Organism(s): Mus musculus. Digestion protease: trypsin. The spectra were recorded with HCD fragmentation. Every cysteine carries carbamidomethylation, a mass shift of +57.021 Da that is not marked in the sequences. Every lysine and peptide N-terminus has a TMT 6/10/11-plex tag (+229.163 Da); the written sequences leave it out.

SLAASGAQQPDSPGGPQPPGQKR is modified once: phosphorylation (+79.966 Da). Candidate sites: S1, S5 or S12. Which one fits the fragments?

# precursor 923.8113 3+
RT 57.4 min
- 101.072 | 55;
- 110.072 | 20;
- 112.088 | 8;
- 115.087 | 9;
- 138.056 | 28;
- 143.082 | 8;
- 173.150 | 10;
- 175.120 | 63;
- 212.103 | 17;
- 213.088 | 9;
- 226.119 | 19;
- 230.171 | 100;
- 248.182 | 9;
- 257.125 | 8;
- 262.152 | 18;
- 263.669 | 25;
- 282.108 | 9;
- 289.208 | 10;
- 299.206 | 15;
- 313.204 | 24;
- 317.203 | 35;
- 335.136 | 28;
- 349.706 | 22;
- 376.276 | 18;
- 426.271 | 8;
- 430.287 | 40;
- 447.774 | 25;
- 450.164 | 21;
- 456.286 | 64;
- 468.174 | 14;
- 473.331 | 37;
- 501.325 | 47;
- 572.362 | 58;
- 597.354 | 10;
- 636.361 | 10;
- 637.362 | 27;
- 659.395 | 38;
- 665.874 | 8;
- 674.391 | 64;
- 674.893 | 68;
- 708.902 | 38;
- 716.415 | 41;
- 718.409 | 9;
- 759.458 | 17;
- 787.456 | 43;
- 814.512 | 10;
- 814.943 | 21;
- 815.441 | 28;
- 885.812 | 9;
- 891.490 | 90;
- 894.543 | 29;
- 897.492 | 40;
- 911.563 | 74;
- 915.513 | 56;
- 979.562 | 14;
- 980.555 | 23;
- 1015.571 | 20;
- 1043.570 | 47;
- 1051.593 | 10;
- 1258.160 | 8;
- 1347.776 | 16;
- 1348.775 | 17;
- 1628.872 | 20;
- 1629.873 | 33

b7 at 787.456, b8 at 915.513 and b9 at 1043.570 can be explained by S12 but not by S5. Looking at b4 at 572.362, b8 at 915.513 and b9 at 1043.570, the match is with S12, not with S1. With the modification at S12, the peptide reads SLAASGAQQPDS[+79.9663]PGGPQPPGQKR.

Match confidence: secure, 99%
Fragment assignments: 230.171: whole tag, 911.563: y6, 674.893: y11^2+ iso1, 456.286: y6^2+, 674.391: y11^2+, 175.120: y1, 572.362: b4, 915.513: b8, 101.072: immonium Q, 1043.570: b9, 501.325: b3, 787.456: b7, 716.415: b6, 430.287: b2, 659.395: b5, 708.902: y12-H3PO4^2+, 473.331: a3, 317.203: b1, 1629.873: y14-H3PO4 iso1, 894.543: y6-NH3, 815.441: y14-H3PO4^2+ iso1, 447.774: y6-NH3^2+, 814.943: y14-H3PO4^2+, 1015.571: a9, 1628.872: y14-H3PO4, 226.119: int. QP, 212.103: int. PGG, 759.458: a7, 1348.775: y11 iso1, 1347.776: y11, 597.354: y9^2+, 814.512: y5, 289.208: a1, 213.088: int. PD, 115.087: int. AA-CO, 257.125: int. QQ, 143.082: int. AA, 112.088: immonium R-NH3, 665.874: y11-NH3^2+